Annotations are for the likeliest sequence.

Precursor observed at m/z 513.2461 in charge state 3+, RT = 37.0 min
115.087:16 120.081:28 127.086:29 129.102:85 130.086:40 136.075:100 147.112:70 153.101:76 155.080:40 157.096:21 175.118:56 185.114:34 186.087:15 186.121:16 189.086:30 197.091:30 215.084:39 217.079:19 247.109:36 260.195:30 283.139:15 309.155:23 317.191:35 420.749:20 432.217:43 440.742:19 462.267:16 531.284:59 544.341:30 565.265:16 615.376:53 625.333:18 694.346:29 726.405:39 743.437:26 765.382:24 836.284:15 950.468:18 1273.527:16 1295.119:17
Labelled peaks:
immonium Y: 136.075
y5: 531.284
y1: 175.118
y4: 432.217
y3: 317.191
a2: 189.086
y6: 694.346
y7: 765.382
b2: 217.079
y10: 950.468
int AGG: 186.087
Best hit: SEVNSAGGAAYVDAAR (0.99)
Modified residues: none
Calculated mass: 1536.7168 Da
Precursor error: -0.2 ppm
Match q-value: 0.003
Measured neutral mass: 1536.716 Da

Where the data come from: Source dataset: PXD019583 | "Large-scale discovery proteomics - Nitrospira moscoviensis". The biological material was derived from Nitrospira moscoviensis. Sample conditions: run type: fraction series; strain: M-1; genome: NZ_CP011801.1; material: cells; medium: NOB mineral salts medium with nitrite; setting: membrane bioreactor, steady state; extract: soluble protein fraction, high pH reversed-phase fractionated; fraction: high pH fraction 2. The proteins underwent trypsin digestion. The instrument was Q Exactive.